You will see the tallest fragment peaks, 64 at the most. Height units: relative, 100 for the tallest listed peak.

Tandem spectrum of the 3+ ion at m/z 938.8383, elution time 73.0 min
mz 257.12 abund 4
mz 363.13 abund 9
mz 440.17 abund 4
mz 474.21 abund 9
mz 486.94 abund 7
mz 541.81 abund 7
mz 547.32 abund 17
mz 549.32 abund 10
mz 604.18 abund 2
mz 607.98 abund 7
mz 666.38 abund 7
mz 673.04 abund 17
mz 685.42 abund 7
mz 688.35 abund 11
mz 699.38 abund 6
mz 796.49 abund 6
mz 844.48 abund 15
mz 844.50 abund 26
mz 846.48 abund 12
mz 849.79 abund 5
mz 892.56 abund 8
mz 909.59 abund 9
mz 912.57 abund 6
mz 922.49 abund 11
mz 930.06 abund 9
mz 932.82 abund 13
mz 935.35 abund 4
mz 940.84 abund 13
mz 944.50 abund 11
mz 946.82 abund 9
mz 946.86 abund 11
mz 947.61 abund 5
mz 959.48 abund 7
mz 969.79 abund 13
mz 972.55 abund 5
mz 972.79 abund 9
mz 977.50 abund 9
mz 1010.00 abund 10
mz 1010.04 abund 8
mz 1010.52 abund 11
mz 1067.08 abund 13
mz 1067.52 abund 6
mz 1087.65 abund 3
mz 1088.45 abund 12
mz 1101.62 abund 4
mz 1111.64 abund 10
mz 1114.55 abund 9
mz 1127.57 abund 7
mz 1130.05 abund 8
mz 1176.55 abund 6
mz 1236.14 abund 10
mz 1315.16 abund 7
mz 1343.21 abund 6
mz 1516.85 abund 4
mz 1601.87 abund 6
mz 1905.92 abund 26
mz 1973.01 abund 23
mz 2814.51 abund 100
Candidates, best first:
1. LKNDVILISDTGMISNQQPSITTGLR (0.60)
Peak annotations:
547.32 → y(5)
844.48 → y(8)
972.55 → y(9)
1905.92 → y(18)
1010.00 → y(19)^2
796.49 → b(7)
909.59 → b(8)
1111.64 → b(10)
541.81 → y(10)-H2O^2
699.38 → y(13)-NH3^2
666.38 → b(6)-NH3
892.56 → b(8)-NH3
977.50 → b(18)-NH3^2
932.82 → parent-H2O^3
2814.51 → parent

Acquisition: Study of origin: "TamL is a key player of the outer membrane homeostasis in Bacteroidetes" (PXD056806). The specimen is from Flavobacterium johnsoniae. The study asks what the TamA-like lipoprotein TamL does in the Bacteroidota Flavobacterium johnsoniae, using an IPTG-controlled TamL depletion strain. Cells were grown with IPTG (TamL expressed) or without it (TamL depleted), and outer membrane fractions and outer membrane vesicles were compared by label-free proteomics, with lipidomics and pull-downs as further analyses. Sample details: medium: CYE medium. Protein digestion was performed with trypsin. Spectra from timsTOF Pro.